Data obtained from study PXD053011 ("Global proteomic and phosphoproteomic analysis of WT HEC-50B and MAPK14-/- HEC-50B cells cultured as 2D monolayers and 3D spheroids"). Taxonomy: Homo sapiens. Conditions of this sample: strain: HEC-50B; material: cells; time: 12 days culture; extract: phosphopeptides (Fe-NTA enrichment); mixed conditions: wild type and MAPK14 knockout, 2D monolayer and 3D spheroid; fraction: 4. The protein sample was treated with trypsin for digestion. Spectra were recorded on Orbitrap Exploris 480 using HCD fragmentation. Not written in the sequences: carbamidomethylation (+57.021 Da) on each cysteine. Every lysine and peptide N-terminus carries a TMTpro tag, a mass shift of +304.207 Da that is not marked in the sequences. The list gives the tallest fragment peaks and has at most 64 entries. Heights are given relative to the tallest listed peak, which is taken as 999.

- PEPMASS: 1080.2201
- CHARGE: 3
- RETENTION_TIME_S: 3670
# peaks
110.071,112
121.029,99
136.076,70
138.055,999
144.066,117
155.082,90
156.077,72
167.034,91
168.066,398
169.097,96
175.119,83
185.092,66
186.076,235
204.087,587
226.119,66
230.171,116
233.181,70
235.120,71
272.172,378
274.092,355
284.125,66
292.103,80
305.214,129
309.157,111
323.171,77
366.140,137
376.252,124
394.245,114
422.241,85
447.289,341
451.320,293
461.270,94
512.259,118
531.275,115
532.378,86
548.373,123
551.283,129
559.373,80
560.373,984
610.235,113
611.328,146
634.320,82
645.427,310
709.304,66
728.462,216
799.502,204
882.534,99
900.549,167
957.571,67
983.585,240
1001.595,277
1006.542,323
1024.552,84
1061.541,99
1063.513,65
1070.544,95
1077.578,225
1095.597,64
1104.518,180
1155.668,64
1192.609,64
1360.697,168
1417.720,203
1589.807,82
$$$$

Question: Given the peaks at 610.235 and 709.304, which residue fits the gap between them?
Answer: The interval measures 99.069 and matches valine (V), residue mass 99.068.

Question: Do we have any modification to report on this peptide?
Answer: Reportable modification: yes; phosphorylation on S31.

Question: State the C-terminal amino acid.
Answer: Arginine, symbol R.

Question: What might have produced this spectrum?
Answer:
#1 AALPAATTPGPGLETAGPADAPAGAVVGGGS(+79.97)PR (0.99)

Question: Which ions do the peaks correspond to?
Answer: 175.119 y1+ | 272.172 y2+ | 610.235 y6+ | 709.304 y7+ | 1104.518 y12+ | 376.252 b1+ | 447.289 b2+ | 560.373 b3+ | 728.462 b5+ | 799.502 b6+ | 900.549 b7+ | 1001.595 b8+ | 1155.668 b10+ | 512.259 y6-H3PO4+ | 611.328 y7-H3PO4+ | 1006.542 y12-H3PO4+ | 1077.578 y13-H3PO4+ | 1192.609 y14-H3PO4+ | 1360.697 y16-H3PO4+ | 1417.720 y17-H3PO4+ | 1589.807 y19-H3PO4+ | 1070.544 y25-H3PO4++ | 882.534 b7-H2O+ | 983.585 b8-H2O+ | 532.378 a3+ | 155.082 int(PG) | 169.097 int(PA) | 226.119 int(AGP) | 284.125 int(PAD) | 309.157 int(PGPG) | 422.241 int(PGPGL) | 551.283 int(PGPGLE) | 305.214 tag ion

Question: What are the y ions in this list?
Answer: y1, y2, y6, y7 and y12.

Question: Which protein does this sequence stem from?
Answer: D site-binding protein (DBP, Q10586), residues 56 to 88.

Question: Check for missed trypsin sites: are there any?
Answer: No missed cleavages.

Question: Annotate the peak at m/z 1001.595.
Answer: m/z 1001.595 is identified as b8+, representing the first 8 residues (AALPAATT), charge 1+.